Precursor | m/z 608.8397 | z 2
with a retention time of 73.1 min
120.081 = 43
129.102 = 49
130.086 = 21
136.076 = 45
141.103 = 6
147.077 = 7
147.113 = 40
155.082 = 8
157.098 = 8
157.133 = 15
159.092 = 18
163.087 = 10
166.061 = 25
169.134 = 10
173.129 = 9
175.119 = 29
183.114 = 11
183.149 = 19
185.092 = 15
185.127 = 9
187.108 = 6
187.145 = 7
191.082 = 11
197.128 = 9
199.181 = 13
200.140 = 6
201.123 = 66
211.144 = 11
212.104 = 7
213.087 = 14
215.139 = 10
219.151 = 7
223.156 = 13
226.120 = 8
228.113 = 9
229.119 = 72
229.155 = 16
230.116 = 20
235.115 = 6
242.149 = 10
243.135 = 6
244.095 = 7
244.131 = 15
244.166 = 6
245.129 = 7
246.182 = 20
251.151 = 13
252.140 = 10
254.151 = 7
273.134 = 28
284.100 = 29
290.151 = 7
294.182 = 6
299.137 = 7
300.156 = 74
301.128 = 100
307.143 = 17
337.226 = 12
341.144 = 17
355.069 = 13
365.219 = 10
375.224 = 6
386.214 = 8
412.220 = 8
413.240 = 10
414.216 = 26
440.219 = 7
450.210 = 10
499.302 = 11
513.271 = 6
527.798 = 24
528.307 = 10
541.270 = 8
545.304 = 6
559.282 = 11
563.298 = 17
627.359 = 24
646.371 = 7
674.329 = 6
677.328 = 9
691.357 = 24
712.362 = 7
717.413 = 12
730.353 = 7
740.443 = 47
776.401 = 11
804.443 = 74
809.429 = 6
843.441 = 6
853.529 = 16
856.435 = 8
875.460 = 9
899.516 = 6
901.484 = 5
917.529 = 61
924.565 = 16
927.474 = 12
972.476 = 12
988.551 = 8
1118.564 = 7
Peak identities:
y1: 175.119
a2: 201.123
b2: 229.119
b3: 300.156
y3-CH4SO: 386.214
b4: 413.240
y3: 450.210
y4-CH4SO: 499.302
y4: 563.298
y5-CH4SO: 627.359
y5-NH3: 674.329
y5: 691.357
y6-CH4SO: 740.443
y6: 804.443
y7-CH4SO: 853.529
y7: 917.529
y8-CH4SO: 924.565
y8: 988.551
Likeliest peptide: DLAILQIQM(ox)R
Assignment confidence: 99%
Mods: oxidation on M9
Precursor mass error: +0.2 ppm
Intensity explained: 34%
Measured neutral mass: 1215.665 Da

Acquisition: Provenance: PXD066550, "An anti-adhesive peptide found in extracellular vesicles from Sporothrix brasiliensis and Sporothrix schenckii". Taxonomy: Sporothrix sp. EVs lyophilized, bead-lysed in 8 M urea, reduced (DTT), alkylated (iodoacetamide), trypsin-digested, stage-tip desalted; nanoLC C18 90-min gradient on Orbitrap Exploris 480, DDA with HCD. Cleaved with trypsin. Fragmentation: HCD; instrument: Orbitrap Exploris 480.